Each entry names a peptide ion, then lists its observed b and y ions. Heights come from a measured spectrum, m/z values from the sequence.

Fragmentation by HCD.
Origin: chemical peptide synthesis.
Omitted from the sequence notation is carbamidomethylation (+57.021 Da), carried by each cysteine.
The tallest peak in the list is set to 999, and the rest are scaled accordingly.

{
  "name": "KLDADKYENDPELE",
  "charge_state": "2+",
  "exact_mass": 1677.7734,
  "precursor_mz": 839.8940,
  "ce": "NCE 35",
  "productMz": [148.060, 242.186, 261.145, 357.213, 428.250, 482.243, 487.240, 539.264, 543.277, 596.778, 602.267, 645.304, 671.372, 709.825, 834.436, 963.478, 1077.521, 1192.548],
  "int": [536, 244, 999, 317, 171, 73, 950, 366, 731, 756, 122, 195, 585, 853, 219, 366, 292, 853],
  "ion": ["y1", "b2", "y2", "b3", "b4", "b8^2+", "y4", "b9^2+", "b5", "b10^2+", "y5", "b11^2+", "b6", "b12^2+", "b7", "b8", "b9", "b10"]
}

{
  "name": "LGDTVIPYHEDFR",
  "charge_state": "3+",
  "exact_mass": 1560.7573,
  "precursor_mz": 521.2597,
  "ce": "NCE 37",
  "productMz": [171.113, 175.119, 286.140, 322.187, 352.162, 387.187, 433.693, 437.214, 482.220, 486.256, 538.762, 566.257, 703.316, 866.379, 963.432, 1076.516, 1175.584],
  "int": [120, 60, 60, 599, 140, 30, 70, 50, 230, 20, 40, 80, 180, 120, 999, 110, 20],
  "ion": ["b2", "y1", "b3", "y2", "y5^2+", "b4", "y6^2+", "y3", "y7^2+", "b5", "y8^2+", "y4", "y5", "y6", "y7", "y8", "y9"]
}

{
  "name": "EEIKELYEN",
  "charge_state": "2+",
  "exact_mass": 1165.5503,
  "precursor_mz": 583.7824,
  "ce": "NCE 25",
  "productMz": [133.061, 259.092, 262.103, 371.703, 425.167, 538.251, 629.314, 667.293, 742.398, 795.388, 905.461, 908.472, 1034.504],
  "int": [999, 190, 238, 32, 174, 48, 63, 16, 143, 222, 174, 238, 270],
  "ion": ["y1", "b2", "y2", "b6^2+", "y3", "y4", "b5", "y5", "b6", "y6", "b7", "y7", "b8"]
}

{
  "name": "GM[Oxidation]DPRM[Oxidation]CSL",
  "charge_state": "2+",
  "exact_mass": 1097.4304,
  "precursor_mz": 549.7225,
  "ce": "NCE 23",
  "productMz": [132.102, 205.064, 219.134, 320.091, 379.165, 390.181, 440.659, 484.175, 521.212, 526.200, 720.280, 779.354, 880.311, 894.381, 967.343],
  "int": [90, 380, 120, 420, 70, 50, 90, 619, 140, 60, 100, 999, 190, 729, 70],
  "ion": ["y1", "b2", "y2", "b3", "y3", "y6^2+", "b7^2+", "b8^2+", "y8^2+", "y4", "b6", "y6", "b7", "y7", "b8"]
}

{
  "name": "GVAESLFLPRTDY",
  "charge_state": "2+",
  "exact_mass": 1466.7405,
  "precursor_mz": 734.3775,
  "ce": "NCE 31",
  "productMz": [157.097, 182.081, 228.134, 357.177, 444.209, 554.257, 557.293, 651.310, 704.361, 764.394, 817.445, 911.462, 1024.546, 1111.578, 1240.621, 1311.658],
  "int": [180, 30, 220, 80, 50, 40, 70, 999, 40, 420, 20, 769, 220, 360, 100, 90],
  "ion": ["b2", "y1", "b3", "b4", "b5", "y4", "b6", "y5", "b7", "y6", "b8", "y7", "y8", "y9", "y10", "y11"]
}

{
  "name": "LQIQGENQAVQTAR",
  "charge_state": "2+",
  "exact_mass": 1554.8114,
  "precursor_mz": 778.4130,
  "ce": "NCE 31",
  "productMz": [175.119, 242.150, 246.156, 347.204, 355.234, 475.262, 483.293, 574.331, 601.300, 645.368, 657.842, 773.426, 783.400, 887.469, 982.495, 1016.512, 1073.533, 1201.592, 1314.676],
  "int": [80, 999, 70, 120, 130, 230, 10, 140, 50, 180, 50, 120, 10, 240, 20, 110, 799, 519, 450],
  "ion": ["y1", "b2", "y2", "y3", "b3", "y4", "b4", "y5", "y11^2+", "y6", "y12^2+", "y7", "b7", "y8", "b9", "y9", "y10", "y11", "y12"]
}